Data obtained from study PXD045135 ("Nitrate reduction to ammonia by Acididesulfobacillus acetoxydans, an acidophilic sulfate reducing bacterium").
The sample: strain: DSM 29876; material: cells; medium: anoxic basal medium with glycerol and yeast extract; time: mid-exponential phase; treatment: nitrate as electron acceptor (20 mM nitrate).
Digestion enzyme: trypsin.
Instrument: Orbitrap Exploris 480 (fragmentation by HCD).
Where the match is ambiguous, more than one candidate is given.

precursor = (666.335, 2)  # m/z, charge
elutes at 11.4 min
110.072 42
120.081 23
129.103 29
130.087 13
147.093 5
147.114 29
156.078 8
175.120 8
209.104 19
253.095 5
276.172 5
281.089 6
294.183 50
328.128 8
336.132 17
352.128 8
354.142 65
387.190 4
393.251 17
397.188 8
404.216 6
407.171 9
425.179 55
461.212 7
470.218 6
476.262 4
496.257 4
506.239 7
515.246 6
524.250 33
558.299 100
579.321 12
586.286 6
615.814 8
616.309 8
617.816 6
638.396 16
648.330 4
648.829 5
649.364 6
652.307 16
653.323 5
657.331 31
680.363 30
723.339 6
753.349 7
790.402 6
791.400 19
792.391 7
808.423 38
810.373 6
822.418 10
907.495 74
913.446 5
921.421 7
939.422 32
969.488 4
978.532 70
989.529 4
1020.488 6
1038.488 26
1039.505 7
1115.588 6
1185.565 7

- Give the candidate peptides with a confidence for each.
  TDHAVQTGEVFK (99%)

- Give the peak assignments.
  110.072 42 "immonium H"
120.081 23 "immonium F"
129.103 29 "y(1)-H2O"
130.087 13 "y(1)-NH3"
147.093 5 "?"
147.114 29 "y(1)"
156.078 8 "?"
175.120 8 "?"
209.104 19 "internal-HA"
253.095 5 "internal-DH"
276.172 5 "y(2)-H2O"
281.089 6 "?"
294.183 50 "y(2)"
328.128 8 "?"
336.132 17 "b(3)-H2O"
352.128 8 "?"
354.142 65 "b(3)"
387.190 4 "internal-TGEV"
393.251 17 "y(3)"
397.188 8 "a(4)"
404.216 6 "?"
407.171 9 "b(4)-H2O"
425.179 55 "b(4)"
461.212 7 "b(9)-H2O++"
470.218 6 "b(9)++"
476.262 4 "?"
496.257 4 "a(5)"
506.239 7 "b(5)-H2O"
515.246 6 "?"
524.250 33 "b(5)"
558.299 100 "y(10)++"
579.321 12 "y(5)"
586.286 6 "?"
615.814 8 "y(11)++"
616.309 8 "?"
617.816 6 "?"
638.396 16 "?"
648.330 4 "?"
648.829 5 "?"
649.364 6 "?"
652.307 16 "b(6)"
653.323 5 "?"
657.331 31 "precursor-H2O++"
680.363 30 "y(6)"
723.339 6 "?"
753.349 7 "b(7)"
790.402 6 "y(7)-H2O"
791.400 19 "y(7)-NH3"
792.391 7 "?"
808.423 38 "y(7)"
810.373 6 "b(8)"
822.418 10 "?"
907.495 74 "y(8)"
913.446 5 "?"
921.421 7 "b(9)-H2O"
939.422 32 "b(9)"
969.488 4 "?"
978.532 70 "y(9)"
989.529 4 "?"
1020.488 6 "b(10)-H2O"
1038.488 26 "b(10)"
1039.505 7 "?"
1115.588 6 "y(10)"
1185.565 7 "b(11)"

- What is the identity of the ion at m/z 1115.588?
  At m/z 1115.588: y(10), corresponding to the last 10 residues (HAVQTGEVFK), charge 1+.

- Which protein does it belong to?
  Formylmethanofuran dehydrogenase subunit E (DEACI_1919, A0A8S0Y2V8), residues 168 to 179.